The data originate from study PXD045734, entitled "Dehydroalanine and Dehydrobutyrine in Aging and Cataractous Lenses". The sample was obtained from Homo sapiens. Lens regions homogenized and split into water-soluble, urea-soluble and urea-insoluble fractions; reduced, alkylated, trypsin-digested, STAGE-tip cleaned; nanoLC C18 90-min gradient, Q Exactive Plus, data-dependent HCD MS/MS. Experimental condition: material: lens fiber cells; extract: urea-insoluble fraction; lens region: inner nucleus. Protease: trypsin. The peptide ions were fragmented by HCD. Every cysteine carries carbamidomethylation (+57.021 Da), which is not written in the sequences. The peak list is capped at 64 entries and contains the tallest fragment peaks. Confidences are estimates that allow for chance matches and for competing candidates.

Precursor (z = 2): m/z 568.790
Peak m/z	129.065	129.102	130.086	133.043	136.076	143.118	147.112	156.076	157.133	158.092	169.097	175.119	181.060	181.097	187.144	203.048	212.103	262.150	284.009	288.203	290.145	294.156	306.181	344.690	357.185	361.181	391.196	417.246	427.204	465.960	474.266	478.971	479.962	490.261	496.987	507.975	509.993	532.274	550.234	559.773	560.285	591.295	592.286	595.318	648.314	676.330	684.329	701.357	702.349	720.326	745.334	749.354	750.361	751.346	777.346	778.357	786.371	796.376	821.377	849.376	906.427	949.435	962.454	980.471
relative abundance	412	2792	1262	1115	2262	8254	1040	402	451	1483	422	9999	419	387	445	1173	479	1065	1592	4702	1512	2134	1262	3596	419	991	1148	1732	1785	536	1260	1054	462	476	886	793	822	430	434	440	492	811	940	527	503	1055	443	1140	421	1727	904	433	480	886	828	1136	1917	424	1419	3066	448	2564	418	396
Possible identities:
* RFDEATQ[Deamidated]LR (prob. 95%)
Mods: deamidation on Q7; Formula: C48H77N15O17; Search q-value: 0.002; From protein: ATP-dependent 6-phosphofructokinase, liver type (PFKL, P17858); Residues: 366-374; Precursor neutral mass: 1135.565 Da; Order taken from the database: F2-T6
Ions assigned: y1-NH3 = 158.092, y1 = 175.119, y2 = 288.203, y3 = 417.246, parent-H2O^2+ = 559.773, parent-NH3^2+ = 560.285, y6-NH3 = 701.357, b6 = 720.326, a7 = 821.377, b7 = 849.376, b8 = 962.454, y8 = 980.471